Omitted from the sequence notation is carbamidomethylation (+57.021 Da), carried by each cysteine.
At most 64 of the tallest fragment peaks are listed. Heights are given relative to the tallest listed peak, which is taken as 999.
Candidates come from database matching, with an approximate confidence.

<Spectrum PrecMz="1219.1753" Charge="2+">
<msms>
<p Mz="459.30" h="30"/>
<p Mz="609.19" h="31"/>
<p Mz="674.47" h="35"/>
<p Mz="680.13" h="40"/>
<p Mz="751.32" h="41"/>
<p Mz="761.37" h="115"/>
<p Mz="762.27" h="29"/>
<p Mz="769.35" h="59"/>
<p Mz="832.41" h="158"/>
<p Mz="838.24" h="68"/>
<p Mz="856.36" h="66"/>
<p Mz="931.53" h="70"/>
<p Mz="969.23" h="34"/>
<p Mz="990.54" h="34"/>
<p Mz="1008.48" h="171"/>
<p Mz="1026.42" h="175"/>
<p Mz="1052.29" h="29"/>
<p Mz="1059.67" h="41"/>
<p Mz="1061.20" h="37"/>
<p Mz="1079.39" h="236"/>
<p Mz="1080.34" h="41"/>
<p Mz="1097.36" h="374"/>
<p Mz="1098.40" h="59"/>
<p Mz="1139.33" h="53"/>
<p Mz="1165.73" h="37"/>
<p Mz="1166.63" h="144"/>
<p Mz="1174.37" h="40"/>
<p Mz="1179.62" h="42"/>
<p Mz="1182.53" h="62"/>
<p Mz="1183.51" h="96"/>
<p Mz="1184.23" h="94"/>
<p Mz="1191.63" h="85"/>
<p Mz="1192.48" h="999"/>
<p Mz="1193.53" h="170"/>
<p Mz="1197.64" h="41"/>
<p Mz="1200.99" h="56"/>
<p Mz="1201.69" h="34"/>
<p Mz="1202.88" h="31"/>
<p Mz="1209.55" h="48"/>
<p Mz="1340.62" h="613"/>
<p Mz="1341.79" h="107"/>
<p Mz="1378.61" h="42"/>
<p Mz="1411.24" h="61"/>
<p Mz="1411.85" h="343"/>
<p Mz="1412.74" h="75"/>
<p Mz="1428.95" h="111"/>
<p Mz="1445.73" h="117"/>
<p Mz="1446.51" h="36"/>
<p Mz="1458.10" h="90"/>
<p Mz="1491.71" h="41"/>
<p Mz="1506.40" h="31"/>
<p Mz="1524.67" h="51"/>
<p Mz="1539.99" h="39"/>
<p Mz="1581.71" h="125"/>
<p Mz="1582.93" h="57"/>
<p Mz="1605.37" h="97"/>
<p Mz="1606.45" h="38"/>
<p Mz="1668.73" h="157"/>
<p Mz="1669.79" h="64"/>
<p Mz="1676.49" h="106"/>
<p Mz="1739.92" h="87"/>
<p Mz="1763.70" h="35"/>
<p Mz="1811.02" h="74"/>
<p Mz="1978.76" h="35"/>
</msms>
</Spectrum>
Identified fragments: 459.30: y5; 674.47: y7; 761.37: y8; 832.41: y9; 931.53: y10; 1059.67: y11; 1340.62: y14; 1411.85: y15; 1524.67: y16; 1581.71: y17; 1668.73: y18; 1739.92: y19; 1811.02: y20; 769.35: b10; 856.36: b11; 1026.42: b13; 1097.36: b14; 1378.61: b17; 1763.70: b21; 1978.76: b23; 1209.55: y13-18; 609.19: b8-18; 680.13: b9-18; 751.32: b10-18; 838.24: b11-18; 1008.48: b13-18; 1079.39: b14-18; 1192.48: b15-18; 762.27: y8 iso1; 1080.34: b14-18 iso1; 1098.40: b14 iso1; 1193.53: b15-18 iso1; 1341.79: y14 iso1; 1412.74: y15 iso1; 1669.79: y18 iso1
ID: GATGVAGLAASGLALPAQVASSQGVAGR
Confidence in the match: 90%
Other candidates: -
PTMs: none; Precursor error: +11.3 ppm; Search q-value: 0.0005; Stretches of unproven order: G1-L8, L15-A17, S22-Q23, G24-R28

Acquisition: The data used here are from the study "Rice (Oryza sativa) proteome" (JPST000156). The sample analysed here came from Oryza sativa. Tryptic digests of cultured rice cell proteins, optionally fractionated by SCX or IEF; nanoLC-MS/MS on an LTQ Orbitrap hybrid ion trap-orbitrap. Proteolysis: trypsin. The data come from LTQ Orbitrap. Expect fragment mass errors of up to 0.5 m/z.